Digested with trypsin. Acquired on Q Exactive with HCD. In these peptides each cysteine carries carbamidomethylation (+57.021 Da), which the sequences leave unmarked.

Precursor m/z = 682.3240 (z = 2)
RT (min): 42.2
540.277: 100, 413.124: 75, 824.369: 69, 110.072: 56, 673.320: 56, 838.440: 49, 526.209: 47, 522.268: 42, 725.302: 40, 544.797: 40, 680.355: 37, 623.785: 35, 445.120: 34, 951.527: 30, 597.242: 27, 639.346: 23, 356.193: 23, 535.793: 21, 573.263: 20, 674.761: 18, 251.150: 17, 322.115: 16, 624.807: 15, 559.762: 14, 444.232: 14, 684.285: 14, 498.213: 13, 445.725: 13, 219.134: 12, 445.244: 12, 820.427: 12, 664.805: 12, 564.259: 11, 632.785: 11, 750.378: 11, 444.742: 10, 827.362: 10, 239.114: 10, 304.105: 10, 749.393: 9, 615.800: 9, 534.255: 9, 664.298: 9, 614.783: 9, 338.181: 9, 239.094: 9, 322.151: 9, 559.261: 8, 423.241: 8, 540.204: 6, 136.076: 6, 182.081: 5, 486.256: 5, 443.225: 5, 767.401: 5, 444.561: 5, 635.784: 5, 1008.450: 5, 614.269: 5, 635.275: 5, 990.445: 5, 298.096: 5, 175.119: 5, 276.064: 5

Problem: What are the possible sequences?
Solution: DCHLAQVPSHTV
Probability: 99%

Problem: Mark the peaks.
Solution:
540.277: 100 [y5], 413.124: 75 [b3], 824.369: 69 [b7], 110.072: 56 [imm H], 673.320: 56 [parent-H2O(2+)], 838.440: 49 [y8], 526.209: 47 [b4], 522.268: 42 [y5-H2O], 725.302: 40 [b6], 544.797: 40 [y10(2+)], 680.355: 37 [unknown], 623.785: 35 [b11(2+)], 445.120: 34 [unknown], 951.527: 30 [y9], 597.242: 27 [b5], 639.346: 23 [y6], 356.193: 23 [y3], 535.793: 21 [y10-H2O(2+)], 573.263: 20 [b10(2+)], 674.761: 18 [unknown], 251.150: 17 [internal-HL], 322.115: 16 [unknown], 624.807: 15 [y11(2+)], 559.762: 14 [unknown], 444.232: 14 [unknown], 684.285: 14 [unknown], 498.213: 13 [a4], 445.725: 13 [unknown], 219.134: 12 [y2], 445.244: 12 [unknown], 820.427: 12 [y8-H2O], 664.805: 12 [unknown], 564.259: 11 [b10-H2O(2+)], 632.785: 11 [unknown], 750.378: 11 [y7-NH3], 444.742: 10 [unknown], 827.362: 10 [unknown], 239.114: 10 [internal-HT], 304.105: 10 [unknown], 749.393: 9 [y7-H2O], 615.800: 9 [y11-H2O(2+)], 534.255: 9 [unknown], 664.298: 9 [unknown], 614.783: 9 [b11-H2O(2+)], 338.181: 9 [y3-H2O], 239.094: 9 [unknown], 322.151: 9 [internal-PSH], 559.261: 8 [unknown], 423.241: 8 [unknown], 540.204: 6 [unknown], 136.076: 6 [unknown], 182.081: 5 [unknown], 486.256: 5 [unknown], 443.225: 5 [y4], 767.401: 5 [y7], 444.561: 5 [unknown], 635.784: 5 [unknown], 1008.450: 5 [b9], 614.269: 5 [unknown], 635.275: 5 [unknown], 990.445: 5 [b9-H2O], 298.096: 5 [internal-CH], 175.119: 5 [unknown], 276.064: 5 [b2]

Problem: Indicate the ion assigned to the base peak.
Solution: At m/z 540.277: y5, corresponding to the last 5 residues (PSHTV), charge 1+.